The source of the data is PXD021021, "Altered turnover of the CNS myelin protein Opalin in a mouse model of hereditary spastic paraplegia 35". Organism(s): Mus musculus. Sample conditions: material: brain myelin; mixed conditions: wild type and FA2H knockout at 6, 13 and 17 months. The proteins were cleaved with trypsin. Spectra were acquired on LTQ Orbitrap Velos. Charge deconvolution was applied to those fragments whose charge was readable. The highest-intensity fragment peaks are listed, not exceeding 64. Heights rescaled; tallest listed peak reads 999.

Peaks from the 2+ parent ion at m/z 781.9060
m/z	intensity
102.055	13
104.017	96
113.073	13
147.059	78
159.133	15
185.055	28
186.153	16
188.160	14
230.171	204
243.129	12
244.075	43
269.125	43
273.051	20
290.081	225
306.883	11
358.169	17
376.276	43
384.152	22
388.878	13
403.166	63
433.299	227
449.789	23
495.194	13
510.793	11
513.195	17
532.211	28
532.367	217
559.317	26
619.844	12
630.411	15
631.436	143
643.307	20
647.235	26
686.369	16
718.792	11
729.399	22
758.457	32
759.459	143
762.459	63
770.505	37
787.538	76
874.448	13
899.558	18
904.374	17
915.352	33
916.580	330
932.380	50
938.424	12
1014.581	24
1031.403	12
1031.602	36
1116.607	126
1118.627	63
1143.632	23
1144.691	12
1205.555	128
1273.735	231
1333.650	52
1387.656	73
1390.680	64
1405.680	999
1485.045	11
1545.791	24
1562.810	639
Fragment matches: 102.055: immonium E | 147.059: a1 | 230.171: cleaved tag | 290.081: b2 | 376.276: y1 | 403.166: b3 | 433.299: y2 | 449.789: y6-H2O++ | 532.211: b4 | 532.367: y3 | 631.436: y4 | 647.235: b5 | 686.369: y10-NH3++ | 770.505: y5-NH3 | 787.538: y5 | 899.558: y6-NH3 | 915.352: b7-NH3 | 916.580: y6 | 932.380: b7 | 1014.581: y7-NH3 | 1031.602: y7 | 1143.632: y8-NH3 | 1273.735: y9 | 1562.810: precursor
Match: C(pam)DLEDERVVGK(tmt) (confidence 99%)
Calculated mass: 1561.7973 Da
Mass error: +0.1 ppm
Bonds covered: 9 of 10
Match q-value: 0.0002